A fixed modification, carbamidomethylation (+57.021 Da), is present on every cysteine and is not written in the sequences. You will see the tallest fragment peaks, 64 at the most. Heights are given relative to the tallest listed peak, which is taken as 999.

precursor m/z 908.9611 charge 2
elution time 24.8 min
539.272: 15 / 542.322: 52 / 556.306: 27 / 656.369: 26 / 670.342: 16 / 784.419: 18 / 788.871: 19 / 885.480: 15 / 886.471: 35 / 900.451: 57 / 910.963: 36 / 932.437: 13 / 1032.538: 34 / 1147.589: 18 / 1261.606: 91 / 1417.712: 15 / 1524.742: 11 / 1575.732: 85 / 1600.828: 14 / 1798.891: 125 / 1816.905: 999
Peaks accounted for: 542.322 [y5], 656.369 [y6], 784.419 [y7], 885.480 [y8], 1032.538 [y9], 1147.589 [y10], 1261.606 [y11], 1417.712 [y13], 1575.732 [y15], 556.306 [b6], 670.342 [b7], 932.437 [b9], 539.272 [b6-NH3], 1524.742 [b15-H2O], 900.451 [prec-NH3^2], 1816.905 [prec]
Leading candidate: QLSAGVNDFTQNPAVQK [0.99]
PTMs: none
Molecular formula: C78H125N23O27
Calculated monoisotopic mass: 1815.9115 Da
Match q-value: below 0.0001
Species: Periconia digitata
Neutral mass: 1815.908 Da
Order taken from the database: Q1-L2, S3-A4, G5-V6, P13-K17

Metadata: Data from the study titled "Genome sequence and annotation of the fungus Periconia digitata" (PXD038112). The material is from Periconia digitata. Enzymatic digestion was performed using trypsin. MS used: timsTOF Pro.